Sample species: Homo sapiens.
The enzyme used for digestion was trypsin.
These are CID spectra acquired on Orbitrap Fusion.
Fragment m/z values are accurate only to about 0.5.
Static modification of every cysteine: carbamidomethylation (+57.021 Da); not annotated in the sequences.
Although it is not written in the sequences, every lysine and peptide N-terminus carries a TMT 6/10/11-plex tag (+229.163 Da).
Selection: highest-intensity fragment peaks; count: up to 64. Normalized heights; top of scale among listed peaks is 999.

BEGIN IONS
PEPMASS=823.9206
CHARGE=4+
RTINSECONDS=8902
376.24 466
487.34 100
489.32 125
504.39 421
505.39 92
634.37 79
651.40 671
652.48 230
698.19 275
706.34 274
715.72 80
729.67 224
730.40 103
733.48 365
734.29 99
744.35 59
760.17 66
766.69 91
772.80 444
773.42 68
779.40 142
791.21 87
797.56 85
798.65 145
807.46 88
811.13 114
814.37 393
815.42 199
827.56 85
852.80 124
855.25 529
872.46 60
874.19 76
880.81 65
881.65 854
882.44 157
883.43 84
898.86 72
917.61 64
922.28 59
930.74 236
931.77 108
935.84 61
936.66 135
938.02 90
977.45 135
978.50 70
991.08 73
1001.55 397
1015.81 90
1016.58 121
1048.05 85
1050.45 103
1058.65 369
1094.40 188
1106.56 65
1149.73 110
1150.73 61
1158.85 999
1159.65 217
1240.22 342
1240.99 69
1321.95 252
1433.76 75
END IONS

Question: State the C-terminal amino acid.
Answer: Lysine [K].

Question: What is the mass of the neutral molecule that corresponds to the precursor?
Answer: Computed: 3291.653 Da. Method: (m/z − 1.00728) × 4.

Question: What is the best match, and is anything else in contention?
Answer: VCSILASLHALADQYEDAEYYFQK [0.99]

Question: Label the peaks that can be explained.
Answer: b19 2+ (1158.85) | y3 (651.40) | b14 2+ (855.25) | y1 (376.24) | y2 (504.39) | y4 (814.37) | b17 2+ (1058.65) | b12 2+ (733.48) | b20 2+ (1240.22) | b11 2+ (698.19) | b21 2+ (1321.95) | y3 iso1 (652.48) | y4 iso1 (815.42) | b18 2+ (1094.40) | b15 2+ (936.66) | y5 (977.45) | b2 (489.32) | b19-H2O 2+ (1149.73) | y2-NH3 (487.34) | y2 iso1 (505.39) | y18 3+ (807.46) | b13 2+ (791.21) | y3-NH3 (634.37) | y5 iso1 (978.50) | y6 (1106.56)

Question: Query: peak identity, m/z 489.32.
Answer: The peak at m/z 489.32 is b2: the first 2 residues (VC), charge 1+.